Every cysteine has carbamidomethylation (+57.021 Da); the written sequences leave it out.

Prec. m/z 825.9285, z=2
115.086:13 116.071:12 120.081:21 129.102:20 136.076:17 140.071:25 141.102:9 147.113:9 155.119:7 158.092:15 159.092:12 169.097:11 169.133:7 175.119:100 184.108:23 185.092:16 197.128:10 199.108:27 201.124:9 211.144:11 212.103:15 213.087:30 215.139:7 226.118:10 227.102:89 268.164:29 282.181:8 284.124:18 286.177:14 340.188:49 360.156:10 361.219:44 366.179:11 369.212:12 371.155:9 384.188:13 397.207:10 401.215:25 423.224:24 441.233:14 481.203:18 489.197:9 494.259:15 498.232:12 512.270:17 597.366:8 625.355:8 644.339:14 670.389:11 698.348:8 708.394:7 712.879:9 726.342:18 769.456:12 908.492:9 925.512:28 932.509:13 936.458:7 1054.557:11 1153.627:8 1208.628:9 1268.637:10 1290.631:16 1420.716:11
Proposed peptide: PERDVEPLAPADSVR (prob. 0.99)
PTMs: none | Precursor mass error: +3.1 ppm | Backbone bonds with an ion: 8 of 14 | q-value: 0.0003 | Protein: SAM domain-containing protein (CHLRE_16g687966v5, A0A2K3CW66) | Position in protein: 745-759 | Taxon: Chlamydomonas reinhardtii
Peak assignments: 175.119 -> y1 | 361.219 -> y3 | 644.339 -> y6 | 925.512 -> y9 | 1054.557 -> y10 | 1153.627 -> y11 | 1268.637 -> y12 | 712.879 -> y13^2+ | 227.102 -> b2 | 498.232 -> b4 | 726.342 -> b6 | 1290.631 -> b12 | 158.092 -> y1-NH3 | 698.348 -> y7-NH3 | 908.492 -> y9-NH3 | 366.179 -> b3-NH3 | 481.203 -> b4-NH3 | 199.108 -> a2 | 141.102 -> internal AP-CO | 169.097 -> internal AP | 211.144 -> internal PL | 282.181 -> internal PLA | 284.124 -> internal PAD | 340.188 -> internal EPL | 371.155 -> internal PADS

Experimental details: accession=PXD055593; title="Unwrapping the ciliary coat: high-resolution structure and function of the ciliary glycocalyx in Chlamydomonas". The material is from Chlamydomonas reinhardtii. The study characterises the ciliary glycocalyx of Chlamydomonas reinhardtii, whose main component is the mucin-like glycoprotein FMG1B, using cryo-EM, cryo-ET and proteomics, and compares wild type with fmg1b and fmg1a-fmg1b mutants. The runs deposited here are in-source CID LC-MS/MS analyses of isolated cilia from the wild-type strain, used to identify N-glycosites of FMG1B. Sample conditions: strain: M32; genotype: wild type; material: isolated cilia. Proteins were subjected to digestion with trypsin. Run on Q Exactive HF, fragmented with HCD.